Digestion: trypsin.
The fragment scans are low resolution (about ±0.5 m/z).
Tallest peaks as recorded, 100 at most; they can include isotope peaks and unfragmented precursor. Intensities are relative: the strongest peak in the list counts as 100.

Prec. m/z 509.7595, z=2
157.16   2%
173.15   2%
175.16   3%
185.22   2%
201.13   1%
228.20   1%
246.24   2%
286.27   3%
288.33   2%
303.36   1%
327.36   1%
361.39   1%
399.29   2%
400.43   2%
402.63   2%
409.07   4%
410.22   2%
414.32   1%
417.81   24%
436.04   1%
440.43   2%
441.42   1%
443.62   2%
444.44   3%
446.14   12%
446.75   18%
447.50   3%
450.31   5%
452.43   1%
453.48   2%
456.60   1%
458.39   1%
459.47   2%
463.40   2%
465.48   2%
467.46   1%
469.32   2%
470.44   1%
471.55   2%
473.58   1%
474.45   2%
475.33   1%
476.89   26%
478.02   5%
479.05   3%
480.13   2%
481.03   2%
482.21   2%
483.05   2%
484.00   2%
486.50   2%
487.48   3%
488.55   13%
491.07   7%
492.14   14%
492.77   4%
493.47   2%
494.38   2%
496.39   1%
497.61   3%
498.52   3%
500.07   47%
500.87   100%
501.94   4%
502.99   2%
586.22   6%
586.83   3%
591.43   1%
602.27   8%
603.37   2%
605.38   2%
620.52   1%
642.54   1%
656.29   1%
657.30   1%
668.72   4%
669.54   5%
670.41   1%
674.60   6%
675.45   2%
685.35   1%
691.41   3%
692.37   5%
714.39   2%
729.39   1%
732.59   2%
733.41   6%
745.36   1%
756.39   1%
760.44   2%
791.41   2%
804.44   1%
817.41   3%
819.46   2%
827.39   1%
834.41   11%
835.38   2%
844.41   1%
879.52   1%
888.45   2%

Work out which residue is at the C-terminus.
Arginine [R].

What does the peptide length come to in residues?
9 residues in total.

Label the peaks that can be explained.
175.16 [y1]; 246.24 [y2]; 488.55 [y4]; 602.27 [y5]; 733.41 [y6]; 834.41 [y7]; 417.81 [y7^2]; 286.27 [b3]; 817.41 [y7-NH3]; 500.87 [p-H2O^2]; 603.37 [y5 13C]; 835.38 [y7 13C]

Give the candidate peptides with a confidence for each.
* ALTMNNQAR [0.99]